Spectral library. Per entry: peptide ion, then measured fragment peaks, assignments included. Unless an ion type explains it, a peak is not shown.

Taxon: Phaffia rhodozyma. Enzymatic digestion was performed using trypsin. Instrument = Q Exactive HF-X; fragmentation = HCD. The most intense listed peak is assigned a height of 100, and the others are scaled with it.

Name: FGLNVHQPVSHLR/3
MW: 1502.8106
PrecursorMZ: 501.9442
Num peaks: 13
110.07 16 imm(H)
120.08 100 imm(F)
175.12 45 y1
177.10 13 a2
187.09 22 b2-H2O
205.10 15 b2
487.27 13 y8²⁺
512.29 18 y4
593.82 9 y10²⁺
678.88 22 y12²⁺
708.41 63 y6
836.47 14 y7
973.53 9 y8
Estimated probability: 0.99

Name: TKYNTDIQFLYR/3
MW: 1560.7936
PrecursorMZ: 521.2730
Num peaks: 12
120.08 88 imm(F)
136.08 44 imm(Y)
158.09 11 y1-NH3
175.12 45 y1
230.15 17 b2
321.15 15 y2-NH3
338.18 37 y2
451.27 43 y3
598.33 100 y4
709.37 35 y5-NH3
723.33 52 b6
726.39 51 y5
Estimated probability: 0.99

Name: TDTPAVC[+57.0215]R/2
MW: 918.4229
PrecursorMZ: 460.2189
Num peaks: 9
175.12 62 y1
189.09 29 a2
217.08 76 b2
301.66 56 y5²⁺
343.18 10 y6-H2O²⁺
434.22 19 y3
505.26 32 y4
602.31 100 y5
703.36 20 y6
Estimated probability: 0.99

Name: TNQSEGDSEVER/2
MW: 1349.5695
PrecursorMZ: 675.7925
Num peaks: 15
175.12 26 y1
188.10 11 a2
199.07 17 b2-NH3
216.10 62 b2
304.16 17 y2
344.16 20 b3
403.23 22 y3
559.24 33 y10-H2O²⁺
619.30 46 y5
734.33 12 y6
791.35 80 y7
920.40 53 y8
1007.43 100 y9
1118.47 23 y10-NH3
1135.48 21 y10
Estimated probability: 0.99

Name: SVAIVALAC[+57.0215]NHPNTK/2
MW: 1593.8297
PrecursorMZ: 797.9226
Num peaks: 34
110.07 12 imm(H)
129.10 6 y1-H2O
147.11 8 y1
157.13 11 internal AI-CO
159.11 19 a2
185.13 7 internal AI
187.11 35 b2
258.14 100 b3
284.20 11 internal VAI
343.23 20 a4
353.22 13 b4-H2O
355.23 8 internal AIVA
371.23 44 b4
452.29 9 b5-H2O
459.26 41 y4
470.30 11 b5
483.18 8 internal AC[+57.0215]NH
523.32 14 b6-H2O
541.33 10 b6
563.27 9 y10²⁺
596.31 8 y5
612.81 10 y11²⁺
669.35 10 y12²⁺
704.87 11 y13²⁺
710.36 8 y6
870.39 22 y7
924.40 5 y8-NH3
941.43 47 y8
1037.48 6 y9-NH3
1054.51 38 y9
1108.52 7 y10-NH3
1125.54 58 y10
1224.62 48 y11
1337.70 7 y12
Estimated probability: 0.99